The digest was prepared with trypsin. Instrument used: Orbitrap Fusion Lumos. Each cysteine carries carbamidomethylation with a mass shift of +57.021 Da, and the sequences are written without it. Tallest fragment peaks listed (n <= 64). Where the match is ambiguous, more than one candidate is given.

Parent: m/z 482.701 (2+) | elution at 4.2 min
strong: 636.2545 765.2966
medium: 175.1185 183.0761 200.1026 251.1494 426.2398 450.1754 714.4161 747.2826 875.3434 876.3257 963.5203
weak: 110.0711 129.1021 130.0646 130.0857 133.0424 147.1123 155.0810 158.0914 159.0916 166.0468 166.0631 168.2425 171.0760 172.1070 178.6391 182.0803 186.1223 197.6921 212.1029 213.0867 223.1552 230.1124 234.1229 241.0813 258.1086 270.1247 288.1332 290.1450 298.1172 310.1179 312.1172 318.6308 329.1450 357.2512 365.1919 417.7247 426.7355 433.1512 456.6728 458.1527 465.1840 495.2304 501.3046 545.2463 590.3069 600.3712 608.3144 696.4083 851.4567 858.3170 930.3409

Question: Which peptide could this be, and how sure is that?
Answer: AQEWCDR, almost certain, 99%

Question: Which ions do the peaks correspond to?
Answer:
y_5 765.2966
y_4 636.2545
y_6-NH3 876.3257
b_2 200.1026
b_2-NH3 183.0761
y_1 175.1185
y_3 450.1754
y_6-H2O 875.3434
y_5-H2O 747.2826
y_3-NH3 433.1512
imm. W 159.0916
y_2 290.1450
b_3 329.1450
b_3-NH3 312.1172
internal QE-CO 230.1124
internal QE 258.1086
a_2 172.1070
imm. C(cam) 133.0424
y_4++ 318.6308
y_4-NH3++ 310.1179
y_1-NH3 158.0914